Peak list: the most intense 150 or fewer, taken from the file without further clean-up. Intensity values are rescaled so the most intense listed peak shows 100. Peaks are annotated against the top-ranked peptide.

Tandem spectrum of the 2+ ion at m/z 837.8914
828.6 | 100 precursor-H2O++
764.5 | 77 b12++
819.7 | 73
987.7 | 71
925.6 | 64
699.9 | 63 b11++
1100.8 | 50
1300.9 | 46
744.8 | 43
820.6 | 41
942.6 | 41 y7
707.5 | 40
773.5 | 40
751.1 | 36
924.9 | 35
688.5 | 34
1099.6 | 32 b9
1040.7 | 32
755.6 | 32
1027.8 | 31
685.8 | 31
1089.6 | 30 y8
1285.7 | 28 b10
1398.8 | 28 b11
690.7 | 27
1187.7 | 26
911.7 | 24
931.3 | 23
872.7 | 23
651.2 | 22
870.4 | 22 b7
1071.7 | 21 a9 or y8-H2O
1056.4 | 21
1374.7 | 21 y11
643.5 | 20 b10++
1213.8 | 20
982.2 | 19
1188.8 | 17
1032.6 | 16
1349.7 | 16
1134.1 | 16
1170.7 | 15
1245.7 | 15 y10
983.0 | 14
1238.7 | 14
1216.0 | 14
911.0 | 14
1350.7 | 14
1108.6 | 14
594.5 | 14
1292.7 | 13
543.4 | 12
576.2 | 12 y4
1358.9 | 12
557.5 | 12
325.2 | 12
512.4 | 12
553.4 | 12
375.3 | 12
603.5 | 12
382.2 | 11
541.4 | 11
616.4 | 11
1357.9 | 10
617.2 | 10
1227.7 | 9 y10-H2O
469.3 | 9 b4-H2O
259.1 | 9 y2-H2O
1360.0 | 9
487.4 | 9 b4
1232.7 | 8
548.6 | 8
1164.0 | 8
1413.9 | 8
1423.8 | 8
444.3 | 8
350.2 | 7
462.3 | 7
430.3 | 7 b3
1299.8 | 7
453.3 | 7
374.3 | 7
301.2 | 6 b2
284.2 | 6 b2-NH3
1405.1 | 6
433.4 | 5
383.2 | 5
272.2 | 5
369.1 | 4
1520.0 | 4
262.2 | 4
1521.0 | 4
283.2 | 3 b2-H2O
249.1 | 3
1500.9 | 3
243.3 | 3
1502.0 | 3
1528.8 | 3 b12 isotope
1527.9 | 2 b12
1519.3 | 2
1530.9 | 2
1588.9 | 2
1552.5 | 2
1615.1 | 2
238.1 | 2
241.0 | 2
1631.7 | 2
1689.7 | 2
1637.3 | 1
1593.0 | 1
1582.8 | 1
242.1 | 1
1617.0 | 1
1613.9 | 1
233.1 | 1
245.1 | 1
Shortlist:
1. (cam)-DKEGVFHTQWIEE	likely, 65%
2. DK(cam)EGVFHTQWIEE	unlikely, 5%
The fragments leave the site open.
Observed mass: 1673.768 Da

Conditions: Biological source: Staphylococcus aureus subsp. aureus str. Newman. Sample conditions: strain: Newman; material: cells; medium: chemically defined medium without methionine; treatment: methionine addition after methionine deprivation; dose: 10 mM methionine. Proteins were cut into peptides with trypsin. Fragment masses are of low resolution, good to about 0.5 m/z.